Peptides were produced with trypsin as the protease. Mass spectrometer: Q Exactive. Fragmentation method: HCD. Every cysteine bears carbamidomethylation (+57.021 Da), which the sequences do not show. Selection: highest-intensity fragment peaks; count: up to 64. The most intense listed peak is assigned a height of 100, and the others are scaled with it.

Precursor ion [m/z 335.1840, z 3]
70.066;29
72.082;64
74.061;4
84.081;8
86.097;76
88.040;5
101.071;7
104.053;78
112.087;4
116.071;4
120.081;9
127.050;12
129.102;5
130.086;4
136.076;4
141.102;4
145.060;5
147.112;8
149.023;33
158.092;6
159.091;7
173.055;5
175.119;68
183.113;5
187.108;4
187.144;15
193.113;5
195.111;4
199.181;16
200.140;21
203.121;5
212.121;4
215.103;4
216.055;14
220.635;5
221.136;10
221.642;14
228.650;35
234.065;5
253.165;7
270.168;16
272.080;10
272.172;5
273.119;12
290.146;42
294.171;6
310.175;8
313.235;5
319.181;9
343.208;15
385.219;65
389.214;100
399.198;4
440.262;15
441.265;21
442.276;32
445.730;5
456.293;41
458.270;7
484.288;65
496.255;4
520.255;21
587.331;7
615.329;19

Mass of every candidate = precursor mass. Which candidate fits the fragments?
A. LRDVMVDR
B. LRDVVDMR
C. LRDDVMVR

A
Per candidate, the matched b and y ions number 10 for A, 6 for B and 5 for C.

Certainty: 0.99
Ions assigned: {"389.214": "y3+", "104.053": "imm(M)", "86.097": "imm(L/I)", "175.119": "y1+", "385.219": "b3+", "484.288": "b4+", "72.082": "imm(V)", "290.146": "y2+", "456.293": "a4+", "520.255": "y4+", "615.329": "b5+", "273.119": "y2-NH3+", "253.165": "b2-NH3+", "587.331": "a5+", "158.092": "y1-NH3+", "193.113": "b3++", "445.730": "y7++", "88.040": "imm(D)", "112.087": "imm(R-NH3)", "215.103": "int. DV", "187.108": "int. DV-CO", "195.111": "y3++"}